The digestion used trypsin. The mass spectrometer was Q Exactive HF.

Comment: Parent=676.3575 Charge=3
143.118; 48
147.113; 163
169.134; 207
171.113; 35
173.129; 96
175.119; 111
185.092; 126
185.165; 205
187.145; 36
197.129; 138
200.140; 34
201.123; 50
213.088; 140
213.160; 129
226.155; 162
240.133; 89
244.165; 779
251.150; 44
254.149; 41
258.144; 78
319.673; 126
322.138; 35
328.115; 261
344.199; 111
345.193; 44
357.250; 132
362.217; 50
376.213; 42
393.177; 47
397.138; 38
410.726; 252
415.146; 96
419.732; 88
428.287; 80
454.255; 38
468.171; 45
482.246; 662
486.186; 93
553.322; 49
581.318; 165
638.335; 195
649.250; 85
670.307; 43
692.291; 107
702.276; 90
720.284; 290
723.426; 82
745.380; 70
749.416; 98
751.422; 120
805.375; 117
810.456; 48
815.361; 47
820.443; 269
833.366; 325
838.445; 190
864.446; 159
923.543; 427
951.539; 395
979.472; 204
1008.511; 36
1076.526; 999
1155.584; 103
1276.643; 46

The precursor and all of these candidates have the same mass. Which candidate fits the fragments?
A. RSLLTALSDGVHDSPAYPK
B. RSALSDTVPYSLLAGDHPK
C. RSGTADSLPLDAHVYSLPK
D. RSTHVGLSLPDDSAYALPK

D = RSTHVGLSLPDDSAYALPK. The counts of b and y ions that match are 2 for A, 2 for B, 3 for C and 19 for D.

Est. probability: 99%
Marked peaks:
| m/z | ion |
|---|---|
| 147.113 | y1 |
| 244.165 | y2 |
| 357.250 | y3 |
| 428.287 | y4 |
| 749.416 | y7 |
| 864.446 | y8 |
| 979.472 | y9 |
| 1076.526 | y10 |
| 1276.643 | y12 |
| 345.193 | b3 |
| 482.246 | b4 |
| 581.318 | b5 |
| 638.335 | b6 |
| 319.673 | b6++ |
| 751.422 | b7 |
| 376.213 | b7++ |
| 838.445 | b8 |
| 419.732 | b8++ |
| 951.539 | b9 |
| 226.155 | y2-H2O |
| 820.443 | b8-H2O |
| 410.726 | b8-H2O++ |
| 454.255 | a4 |
| 553.322 | a5 |
| 723.426 | a7 |
| 810.456 | a8 |
| 923.543 | a9 |
| 143.118 | int. GL-CO |
| 171.113 | int. GL |
| 173.129 | int. LS-CO |
| 185.092 | int. PD-CO |
| 201.123 | int. LS |
| 213.088 | int. PD |
| 240.133 | int. GLS-H2O |
| 258.144 | int. GLS |
| 322.138 | int. SAY |
| 328.115 | int. PDD |
| 393.177 | int. SAYA |
| 415.146 | int. PDDS |
| 486.186 | int. PDDSA |
| 649.250 | int. PDDSAY |